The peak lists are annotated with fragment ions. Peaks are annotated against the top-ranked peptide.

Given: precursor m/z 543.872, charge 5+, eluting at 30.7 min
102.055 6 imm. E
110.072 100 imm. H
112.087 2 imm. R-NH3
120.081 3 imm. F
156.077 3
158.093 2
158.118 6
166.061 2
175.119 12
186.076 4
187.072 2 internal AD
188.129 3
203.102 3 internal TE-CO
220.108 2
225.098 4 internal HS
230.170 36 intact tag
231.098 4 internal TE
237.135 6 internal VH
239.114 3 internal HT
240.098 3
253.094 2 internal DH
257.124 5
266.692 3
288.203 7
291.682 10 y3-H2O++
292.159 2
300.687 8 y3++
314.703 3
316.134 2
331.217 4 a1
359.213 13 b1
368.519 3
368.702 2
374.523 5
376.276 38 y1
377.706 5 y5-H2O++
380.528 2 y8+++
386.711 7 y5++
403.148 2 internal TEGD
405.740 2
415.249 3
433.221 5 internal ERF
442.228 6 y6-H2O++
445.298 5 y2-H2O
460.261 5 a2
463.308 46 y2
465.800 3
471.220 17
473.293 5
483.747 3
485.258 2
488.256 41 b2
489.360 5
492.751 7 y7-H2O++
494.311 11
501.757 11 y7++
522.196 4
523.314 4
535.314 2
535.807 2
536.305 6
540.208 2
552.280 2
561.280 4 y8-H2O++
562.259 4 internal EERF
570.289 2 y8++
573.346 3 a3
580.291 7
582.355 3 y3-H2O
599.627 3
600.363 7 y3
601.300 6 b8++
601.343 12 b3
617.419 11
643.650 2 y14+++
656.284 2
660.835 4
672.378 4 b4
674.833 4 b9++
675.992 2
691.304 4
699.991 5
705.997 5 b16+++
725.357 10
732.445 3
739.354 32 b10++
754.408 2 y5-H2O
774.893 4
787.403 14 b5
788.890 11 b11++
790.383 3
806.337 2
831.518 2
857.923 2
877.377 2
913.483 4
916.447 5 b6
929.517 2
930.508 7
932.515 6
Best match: [TMT6plex]-EEIADEERFEVHTEGDHSK[TMT6plex] [99%]
Monoisotopic mass: 2714.3189 Da
Bond coverage: 15 of 18
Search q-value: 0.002
Measured neutral mass: 2714.324 Da
Termini: one end was not made by the enzyme

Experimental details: The sample under study is from Mus musculus. Conditions of this sample: strain: C57BL/6 background; material: tibialis anterior muscle; health: mixed: healthy and Duchenne muscular dystrophy models; time: 16 weeks of age; multiplexed genotypes: wild type, mdx, mdx52 (3 mice each); fraction: IEF fraction 35. Peptides were generated by digestion with trypsin. Fragment spectra were generated by HCD and measured on Q Exactive.